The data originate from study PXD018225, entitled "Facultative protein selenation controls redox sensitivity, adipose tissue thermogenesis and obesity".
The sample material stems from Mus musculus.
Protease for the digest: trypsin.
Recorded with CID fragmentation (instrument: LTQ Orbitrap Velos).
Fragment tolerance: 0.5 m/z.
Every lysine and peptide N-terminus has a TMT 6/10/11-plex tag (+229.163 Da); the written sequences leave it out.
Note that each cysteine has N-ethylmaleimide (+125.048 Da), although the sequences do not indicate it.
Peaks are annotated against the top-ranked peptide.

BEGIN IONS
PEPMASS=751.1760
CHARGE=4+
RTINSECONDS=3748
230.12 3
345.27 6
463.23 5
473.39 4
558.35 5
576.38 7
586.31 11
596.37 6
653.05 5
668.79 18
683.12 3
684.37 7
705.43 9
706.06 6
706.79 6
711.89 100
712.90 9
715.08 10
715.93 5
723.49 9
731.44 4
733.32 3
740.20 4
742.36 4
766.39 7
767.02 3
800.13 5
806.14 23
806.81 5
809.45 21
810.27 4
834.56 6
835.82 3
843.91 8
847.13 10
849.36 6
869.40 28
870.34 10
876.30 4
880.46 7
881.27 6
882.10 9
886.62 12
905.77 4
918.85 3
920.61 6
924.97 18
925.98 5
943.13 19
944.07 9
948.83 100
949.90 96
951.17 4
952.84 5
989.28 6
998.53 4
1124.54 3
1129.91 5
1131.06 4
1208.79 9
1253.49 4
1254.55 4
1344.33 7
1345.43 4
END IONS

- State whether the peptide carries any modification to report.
  No, nothing to report.

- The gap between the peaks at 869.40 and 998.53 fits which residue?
  Gap: 129.13 | Match: glutamate (E) | Residue mass: 129.04

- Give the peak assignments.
  463.23 (y2); 576.38 (y3); 705.43 (y4); 834.56 (y5); 596.37 (y6(2+)); 653.05 (y7(2+)); 668.79 (y10(3+)); 711.89 (y11(3+)); 1124.54 (y12(2+)); 1208.79 (y14(2+)); 806.14 (y14(3+)); 843.91 (y15(3+)); 886.62 (y16(3+)); 345.27 (b1); 473.39 (b2); 586.31 (b3); 869.40 (b6); 998.53 (b7); 849.36 (b10(2+)); 723.49 (b12(3+)); 809.45 (b14(3+)); 847.13 (b15(3+)); 870.34 (b6 M+1)

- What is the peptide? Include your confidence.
  DQLPADECNKLKEEISK
Posterior probability: 99%

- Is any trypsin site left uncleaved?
  2 missed, following K10 and K12.

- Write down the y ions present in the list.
  y2, y3, y4, y5, y6, y7, y10, y11, y12, y14, y15 and y16.